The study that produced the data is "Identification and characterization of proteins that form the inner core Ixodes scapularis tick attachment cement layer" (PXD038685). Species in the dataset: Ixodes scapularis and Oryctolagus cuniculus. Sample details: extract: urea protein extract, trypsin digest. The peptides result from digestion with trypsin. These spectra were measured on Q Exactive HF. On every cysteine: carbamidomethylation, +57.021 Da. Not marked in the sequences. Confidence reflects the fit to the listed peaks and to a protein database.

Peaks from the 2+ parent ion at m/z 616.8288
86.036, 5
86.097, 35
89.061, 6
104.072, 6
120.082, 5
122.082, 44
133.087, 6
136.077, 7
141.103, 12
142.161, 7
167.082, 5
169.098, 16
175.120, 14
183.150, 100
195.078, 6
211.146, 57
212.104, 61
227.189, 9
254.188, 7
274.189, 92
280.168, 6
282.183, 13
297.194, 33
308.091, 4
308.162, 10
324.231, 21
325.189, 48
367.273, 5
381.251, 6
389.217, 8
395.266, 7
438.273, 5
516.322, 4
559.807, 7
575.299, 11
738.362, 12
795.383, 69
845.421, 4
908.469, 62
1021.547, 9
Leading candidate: [+43.0058]-APILGYWDVR
Estimated probability: 0.85
Runners-up: another sequence or form [0.15]
Mods: carbamylation on the N-terminus; Chemical formula: C58H85N15O15; Precursor mass error: +6.6 ppm; Explained intensity: 78%; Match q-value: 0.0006; Source protein: Glutathione S-transferase (8030724, B7PSJ8); Protein positions: 2-11; Protein's organism: Ixodes scapularis
Identified fragments:
86.097  imm(L/I)
136.077  imm(Y)
175.120  y1
183.150  int PI-CO
211.146  int PI
212.104  b2
274.189  y2
297.194  a3
324.231  int PIL
325.189  b3
381.251  int PILG
389.217  y3
438.273  b4
559.807  y9++
575.299  y4
738.362  y5
795.383  y6
908.469  y7
1021.547  y8